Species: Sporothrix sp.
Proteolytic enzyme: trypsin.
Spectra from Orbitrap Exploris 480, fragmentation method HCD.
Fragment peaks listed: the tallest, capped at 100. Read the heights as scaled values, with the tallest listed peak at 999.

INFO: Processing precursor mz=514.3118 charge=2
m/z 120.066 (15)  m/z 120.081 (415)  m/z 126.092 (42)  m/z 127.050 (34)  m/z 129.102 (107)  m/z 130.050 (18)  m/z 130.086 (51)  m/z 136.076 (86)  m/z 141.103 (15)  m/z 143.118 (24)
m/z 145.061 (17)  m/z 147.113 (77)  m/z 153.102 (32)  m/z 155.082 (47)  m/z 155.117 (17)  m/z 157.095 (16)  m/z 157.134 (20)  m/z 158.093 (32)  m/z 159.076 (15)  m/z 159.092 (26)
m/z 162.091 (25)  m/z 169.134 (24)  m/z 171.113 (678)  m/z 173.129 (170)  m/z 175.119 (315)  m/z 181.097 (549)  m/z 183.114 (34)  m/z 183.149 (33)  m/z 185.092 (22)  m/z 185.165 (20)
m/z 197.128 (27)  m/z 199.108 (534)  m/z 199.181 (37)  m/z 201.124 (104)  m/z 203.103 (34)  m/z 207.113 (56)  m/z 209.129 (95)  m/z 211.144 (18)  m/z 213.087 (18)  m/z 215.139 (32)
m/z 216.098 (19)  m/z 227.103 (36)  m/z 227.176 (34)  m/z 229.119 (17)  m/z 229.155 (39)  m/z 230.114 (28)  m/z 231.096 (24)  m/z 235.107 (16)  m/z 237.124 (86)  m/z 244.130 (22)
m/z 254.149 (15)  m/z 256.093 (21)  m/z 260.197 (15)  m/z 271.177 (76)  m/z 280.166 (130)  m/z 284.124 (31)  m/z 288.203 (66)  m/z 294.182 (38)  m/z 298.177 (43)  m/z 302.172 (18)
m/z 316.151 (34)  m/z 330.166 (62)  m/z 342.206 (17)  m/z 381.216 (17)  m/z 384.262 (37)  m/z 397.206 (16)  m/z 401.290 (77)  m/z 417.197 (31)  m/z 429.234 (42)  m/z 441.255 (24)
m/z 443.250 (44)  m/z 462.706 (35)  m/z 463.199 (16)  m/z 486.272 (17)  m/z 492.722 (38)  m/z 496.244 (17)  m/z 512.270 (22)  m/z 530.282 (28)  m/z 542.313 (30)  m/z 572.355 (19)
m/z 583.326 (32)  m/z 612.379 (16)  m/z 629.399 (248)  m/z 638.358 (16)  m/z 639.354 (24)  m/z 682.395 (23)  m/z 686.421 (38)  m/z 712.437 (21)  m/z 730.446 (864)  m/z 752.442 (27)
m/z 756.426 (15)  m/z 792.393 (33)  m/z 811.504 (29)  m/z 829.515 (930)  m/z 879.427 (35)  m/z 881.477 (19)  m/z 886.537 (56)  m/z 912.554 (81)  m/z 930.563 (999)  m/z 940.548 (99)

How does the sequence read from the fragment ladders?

The precursor m/z of 514.3118 at charge 2+ translates to a neutral mass of 1026.609 Da.

Series: y; read from: C-terminus; start: water plus a proton (19.018):
y1 175.119: +156.101 = R
y2 288.203: +113.084 = L/I
y3 401.290: +113.087 = L/I
y5 629.399: +228.109 = maybe D + L/I, or E + V, or M + P; order not shown
y6 730.446: +101.047 = T
y7 829.515: +99.069 = V
y8 930.563: +101.048 = T
From the last y ion to the intact peptide (MH+): 97.05 = P

b series, read from the N-terminus, starting from a proton (1.007):
b2 199.108: +198.101 = maybe P + T; order not shown
b3 298.177: +99.069 = V

These singly charged ions give only part of the sequence: PTVT<228.109>LLR. Mass does not tell L from I, so L stands for either.

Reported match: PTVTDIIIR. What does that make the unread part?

Gap 228.109 -> DI (228.111)
The whole peptide comes to 1026.607 Da, against 1026.609 measured.

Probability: 99%
Interpreted peaks:
  158.093 y1-NH3
  171.113 a2
  173.129 int. TV-CO
  175.119 y1
  181.097 b2-H2O
  183.114 int. TV-H2O
  199.108 b2
  199.181 int. II-CO
  201.124 int. TV
  227.176 int. II
  229.119 int. DI
  271.177 y2-NH3
  280.166 b3-H2O
  288.203 y2
  298.177 b3
  302.172 int. TVT
  316.151 int. VTD
  330.166 int. TDI
  381.216 b4-H2O
  384.262 y3-NH3
  401.290 y3
  417.197 int. TVTD
  429.234 int. VTDI
  443.250 int. TDII
  496.244 b5-H2O
  629.399 y5
  712.437 y6-H2O
  730.446 y6
  811.504 y7-H2O
  829.515 y7
  912.554 y8-H2O
  930.563 y8